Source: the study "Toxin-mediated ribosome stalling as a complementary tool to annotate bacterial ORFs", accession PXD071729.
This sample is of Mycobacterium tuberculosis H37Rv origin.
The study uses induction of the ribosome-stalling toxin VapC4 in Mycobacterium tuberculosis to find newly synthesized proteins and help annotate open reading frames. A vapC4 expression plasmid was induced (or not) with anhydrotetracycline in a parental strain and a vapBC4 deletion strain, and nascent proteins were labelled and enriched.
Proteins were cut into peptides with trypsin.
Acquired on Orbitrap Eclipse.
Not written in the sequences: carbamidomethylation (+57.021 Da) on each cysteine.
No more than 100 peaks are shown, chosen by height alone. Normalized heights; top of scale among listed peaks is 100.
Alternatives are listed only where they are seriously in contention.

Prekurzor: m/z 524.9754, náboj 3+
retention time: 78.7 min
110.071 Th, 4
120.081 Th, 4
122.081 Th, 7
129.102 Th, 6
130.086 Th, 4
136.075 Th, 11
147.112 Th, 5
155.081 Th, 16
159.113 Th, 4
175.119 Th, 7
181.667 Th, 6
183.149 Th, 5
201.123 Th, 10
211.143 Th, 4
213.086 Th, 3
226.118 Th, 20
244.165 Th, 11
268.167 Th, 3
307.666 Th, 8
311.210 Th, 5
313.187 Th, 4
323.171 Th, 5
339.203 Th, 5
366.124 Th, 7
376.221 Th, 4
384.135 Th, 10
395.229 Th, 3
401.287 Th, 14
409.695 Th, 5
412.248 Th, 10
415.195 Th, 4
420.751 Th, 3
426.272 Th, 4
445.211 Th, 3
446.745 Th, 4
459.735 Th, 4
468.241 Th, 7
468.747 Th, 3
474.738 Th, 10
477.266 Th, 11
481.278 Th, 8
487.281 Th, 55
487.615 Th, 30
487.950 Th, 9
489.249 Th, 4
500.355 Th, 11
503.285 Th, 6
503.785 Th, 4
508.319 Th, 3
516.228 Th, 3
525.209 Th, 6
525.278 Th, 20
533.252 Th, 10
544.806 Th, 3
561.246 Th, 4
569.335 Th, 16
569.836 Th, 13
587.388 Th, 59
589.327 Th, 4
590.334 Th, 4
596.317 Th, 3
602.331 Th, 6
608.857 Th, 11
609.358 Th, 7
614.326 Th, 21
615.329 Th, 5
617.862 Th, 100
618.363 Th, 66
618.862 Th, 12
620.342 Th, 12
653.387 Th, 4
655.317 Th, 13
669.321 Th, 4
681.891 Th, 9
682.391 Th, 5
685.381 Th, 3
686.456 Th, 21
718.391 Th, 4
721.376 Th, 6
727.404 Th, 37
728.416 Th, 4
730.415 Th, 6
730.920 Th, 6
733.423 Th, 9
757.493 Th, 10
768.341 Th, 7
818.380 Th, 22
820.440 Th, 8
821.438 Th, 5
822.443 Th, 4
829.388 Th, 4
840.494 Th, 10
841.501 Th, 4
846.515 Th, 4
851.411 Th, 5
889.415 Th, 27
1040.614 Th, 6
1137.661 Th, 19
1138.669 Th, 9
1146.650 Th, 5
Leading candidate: IPGAPPSLLLHTTGAK
Reliability: 99%
Backbone bonds with an ion: 13 of 15
Taxon: Mycobacterium tuberculosis
Precursor neutral mass: 1571.904 Da
Order taken from the database: T13-A15
Marked peaks: immonium H at 110.071, y1-H2O at 129.102, y1-NH3 at 130.086, y1 at 147.112, a2 at 183.149, y2-NH3 at 201.123, b2 at 211.143, internal PGA at 226.118, b3 at 268.167, y6++ at 307.666, a4 at 311.210, internal PGAP at 323.171, b4 at 339.203, y4 at 376.221, internal PPSL at 395.229, y8++ at 420.751, y5 at 477.266, y15+++ at 487.281, y15+++ M+1 at 487.615, y15+++ M+2 at 487.950, y11++ at 569.335, y11++ M+1 at 569.836, y6-H2O at 596.317, b7-H2O at 602.331, y12-H2O++ at 608.857, y12-H2O++ M+1 at 609.358, y6 at 614.326, y6 M+1 at 615.329, y12++ at 617.862, y12++ M+1 at 618.363, y12++ M+2 at 618.862, b7 at 620.342, y13++ at 653.387, y14++ at 681.891, y14++ M+1 at 682.391, y7 at 727.404, y15++ at 730.415, y15++ M+1 at 730.920, b8 at 733.423, y8 at 840.494, y8 M+1 at 841.501, b9 at 846.515, y10 at 1040.614, y11 at 1137.661, y11 M+1 at 1138.669